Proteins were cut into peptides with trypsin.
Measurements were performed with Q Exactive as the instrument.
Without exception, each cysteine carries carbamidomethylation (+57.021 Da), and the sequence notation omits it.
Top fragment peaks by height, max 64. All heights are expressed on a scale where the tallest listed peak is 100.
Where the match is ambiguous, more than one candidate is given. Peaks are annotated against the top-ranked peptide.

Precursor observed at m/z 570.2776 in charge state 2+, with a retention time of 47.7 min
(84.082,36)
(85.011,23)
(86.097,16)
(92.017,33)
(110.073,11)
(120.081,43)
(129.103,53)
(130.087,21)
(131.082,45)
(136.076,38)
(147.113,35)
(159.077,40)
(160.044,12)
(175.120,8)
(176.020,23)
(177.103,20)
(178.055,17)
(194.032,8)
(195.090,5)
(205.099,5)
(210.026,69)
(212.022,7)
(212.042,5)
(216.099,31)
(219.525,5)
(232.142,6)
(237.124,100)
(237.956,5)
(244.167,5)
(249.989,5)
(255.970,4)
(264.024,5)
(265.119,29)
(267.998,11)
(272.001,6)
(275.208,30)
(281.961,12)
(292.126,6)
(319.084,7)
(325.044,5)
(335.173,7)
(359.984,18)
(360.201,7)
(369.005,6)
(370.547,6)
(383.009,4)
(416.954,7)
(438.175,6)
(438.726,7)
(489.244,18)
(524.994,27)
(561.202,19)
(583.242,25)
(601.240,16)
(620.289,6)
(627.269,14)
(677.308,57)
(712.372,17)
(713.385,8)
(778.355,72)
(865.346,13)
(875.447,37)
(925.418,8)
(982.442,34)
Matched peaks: y1 at 147.113, y2 at 275.208, y7 at 712.372, y8 at 875.447, b2 at 265.119, b8 at 865.346, y1-H2O at 129.103, y1-NH3 at 130.087, a2 at 237.124, imm K-NH3 at 84.082, imm H at 110.073, imm Y at 136.076
Candidates, best first: {"TYYGHGADKK": "90%"}
Theoretical neutral mass: 1138.5407 Da | Share of listed intensity explained: 33% | Backbone bonds with an ion: 4 of 9 | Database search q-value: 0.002 | Neutral mass: 1138.541 Da | Order not shown by the fragments: T1-Y2, G4-D8
Further peaks fit a co-eluting peptide: SAGFTGMEQGR, 2+, precursor 570.76. Ions: b2 at 159.077, y1 at 175.120, b3 at 216.099, y2 at 232.142, y3 at 360.201, y4 at 489.244, y6 at 677.308, y7 at 778.355, y8 at 925.418, y9 at 982.442